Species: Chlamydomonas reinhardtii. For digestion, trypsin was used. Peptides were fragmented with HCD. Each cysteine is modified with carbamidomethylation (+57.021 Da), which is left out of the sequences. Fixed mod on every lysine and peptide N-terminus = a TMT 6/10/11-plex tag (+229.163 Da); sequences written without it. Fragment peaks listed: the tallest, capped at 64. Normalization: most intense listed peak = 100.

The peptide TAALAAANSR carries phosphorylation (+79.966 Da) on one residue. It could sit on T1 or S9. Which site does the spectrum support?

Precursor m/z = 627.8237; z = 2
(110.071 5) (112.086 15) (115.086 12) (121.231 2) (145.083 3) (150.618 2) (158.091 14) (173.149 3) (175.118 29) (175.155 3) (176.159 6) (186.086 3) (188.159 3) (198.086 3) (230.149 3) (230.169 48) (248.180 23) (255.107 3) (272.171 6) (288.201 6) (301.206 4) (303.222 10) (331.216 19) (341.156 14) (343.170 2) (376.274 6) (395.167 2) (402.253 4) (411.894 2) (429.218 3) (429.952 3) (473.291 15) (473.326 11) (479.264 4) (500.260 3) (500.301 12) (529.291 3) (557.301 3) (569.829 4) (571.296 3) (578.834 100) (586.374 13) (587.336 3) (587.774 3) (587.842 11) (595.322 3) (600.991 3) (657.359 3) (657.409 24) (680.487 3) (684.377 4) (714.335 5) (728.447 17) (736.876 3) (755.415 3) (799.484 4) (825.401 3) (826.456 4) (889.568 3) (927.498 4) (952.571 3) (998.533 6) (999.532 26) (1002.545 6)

The site is S9, that is, TAALAAANS[Phospho]R. Fits S9, not T1: b1 at 331.216, b5 at 657.409 and b6 at 728.447.

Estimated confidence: 99%
Labelled peaks:
| m/z | ion |
|---|---|
| 578.834 | p-H3PO4²⁺ |
| 230.169 | cleaved tag |
| 175.118 | y1 |
| 657.409 | b5 |
| 331.216 | b1 |
| 728.447 | b6 |
| 473.291 | b3 |
| 112.086 | immonium R-NH3 |
| 158.091 | y1-NH3 |
| 586.374 | b4 |
| 303.222 | a1 |
| 826.456 | y9-H3PO4 |
| 402.253 | b2 |
| 799.484 | b7 |
| 684.377 | y7-H3PO4 |
| 429.218 | y4-H3PO4 |
| 571.296 | y6-H3PO4 |
| 186.086 | int. AN |
| 755.415 | y8-H3PO4 |
| 500.260 | y5-H3PO4 |